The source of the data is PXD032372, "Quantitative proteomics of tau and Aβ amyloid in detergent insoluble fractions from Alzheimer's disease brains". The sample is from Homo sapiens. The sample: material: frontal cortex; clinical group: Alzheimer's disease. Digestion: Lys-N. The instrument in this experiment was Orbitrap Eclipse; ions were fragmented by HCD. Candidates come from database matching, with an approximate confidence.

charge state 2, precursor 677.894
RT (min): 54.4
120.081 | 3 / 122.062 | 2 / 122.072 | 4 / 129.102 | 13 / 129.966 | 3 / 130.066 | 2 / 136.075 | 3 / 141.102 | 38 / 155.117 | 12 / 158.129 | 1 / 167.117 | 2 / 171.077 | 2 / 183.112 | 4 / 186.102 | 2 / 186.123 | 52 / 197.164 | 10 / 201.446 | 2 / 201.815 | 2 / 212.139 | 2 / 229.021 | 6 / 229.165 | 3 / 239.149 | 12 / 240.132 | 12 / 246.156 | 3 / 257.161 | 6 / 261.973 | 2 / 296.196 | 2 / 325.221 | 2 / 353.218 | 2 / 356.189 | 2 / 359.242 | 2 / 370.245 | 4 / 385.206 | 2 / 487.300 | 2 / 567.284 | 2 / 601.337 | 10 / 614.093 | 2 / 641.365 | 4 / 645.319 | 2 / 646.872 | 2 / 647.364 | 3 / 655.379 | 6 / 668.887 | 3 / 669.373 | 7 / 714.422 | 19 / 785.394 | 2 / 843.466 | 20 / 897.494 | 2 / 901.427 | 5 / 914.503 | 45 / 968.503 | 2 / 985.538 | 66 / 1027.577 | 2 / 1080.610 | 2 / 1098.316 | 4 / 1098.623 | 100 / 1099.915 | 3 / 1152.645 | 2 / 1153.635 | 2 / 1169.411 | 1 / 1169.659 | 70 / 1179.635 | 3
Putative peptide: [+57.0215]-KALAAELNQLRA, favoured, 70%; else K[+57.0215]ALAAELNQLRA, outside chance, 20%
These differ only in where the modification sits.
Neutral mass: 1353.773 Da
Marked peaks (first sequence): {"a1+": 158.13, "b1+": 186.12, "a2+": 229.17, "b2-H2O+": 239.15, "b2-NH3+": 240.13, "y2+": 246.16, "b2+": 257.16, "b3-NH3+": 353.22, "y3+": 359.24, "b3+": 370.25, "int LAAE": 385.21, "y4+": 487.30, "y5+": 601.34, "b6+": 641.37, "precursor-H2O++": 668.89, "precursor-NH3++": 669.37, "y6+": 714.42, "y7+": 843.47, "y8+": 914.50, "y9-NH3+": 968.50, "y9+": 985.54, "y10-H2O+": 1080.61, "y10+": 1098.62, "y11-NH3+": 1152.65, "y11+": 1169.66}